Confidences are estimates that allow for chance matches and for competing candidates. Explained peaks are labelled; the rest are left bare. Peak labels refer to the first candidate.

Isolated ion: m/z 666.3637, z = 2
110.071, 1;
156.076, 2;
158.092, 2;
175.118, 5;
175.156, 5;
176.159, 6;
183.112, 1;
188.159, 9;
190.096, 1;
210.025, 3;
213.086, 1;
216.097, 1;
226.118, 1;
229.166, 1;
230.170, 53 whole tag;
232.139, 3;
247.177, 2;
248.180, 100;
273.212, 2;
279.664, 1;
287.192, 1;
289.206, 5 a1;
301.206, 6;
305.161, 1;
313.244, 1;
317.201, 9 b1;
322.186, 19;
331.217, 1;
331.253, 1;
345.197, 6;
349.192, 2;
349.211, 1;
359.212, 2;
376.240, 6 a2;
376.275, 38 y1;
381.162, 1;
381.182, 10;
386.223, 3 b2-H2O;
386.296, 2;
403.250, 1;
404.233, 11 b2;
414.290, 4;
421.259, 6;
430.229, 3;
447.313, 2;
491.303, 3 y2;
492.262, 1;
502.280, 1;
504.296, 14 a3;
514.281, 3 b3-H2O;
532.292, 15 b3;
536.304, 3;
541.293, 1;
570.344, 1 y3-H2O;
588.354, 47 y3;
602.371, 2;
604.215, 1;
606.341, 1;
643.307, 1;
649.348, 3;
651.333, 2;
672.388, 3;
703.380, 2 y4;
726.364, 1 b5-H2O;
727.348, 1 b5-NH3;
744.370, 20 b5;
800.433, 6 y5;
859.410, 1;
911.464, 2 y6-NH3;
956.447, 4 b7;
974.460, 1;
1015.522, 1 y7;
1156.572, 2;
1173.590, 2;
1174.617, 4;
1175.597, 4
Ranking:
1) (tmt)-SSQPDPDK(tmt) (prob. 0.99)
PTMs: a TMT 6/10/11-plex tag on the N-terminus and a TMT 6/10/11-plex tag on K8; Chemical formula: C51[13C]8H96N12[15N]2O20; Explained intensity: 49%; Bonds covered: 7 of 7; From protein: Proliferation marker protein Ki-67 (MKI67, P46013); Taxon: Homo sapiens; Order not fixed by the main ion series: none

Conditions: The sample under study is from Homo sapiens. Sample details: strain: KKU-213; material: biliary tract cancer cells; extract: whole proteome. Proteolytic enzyme: trypsin. Instrument: Q Exactive.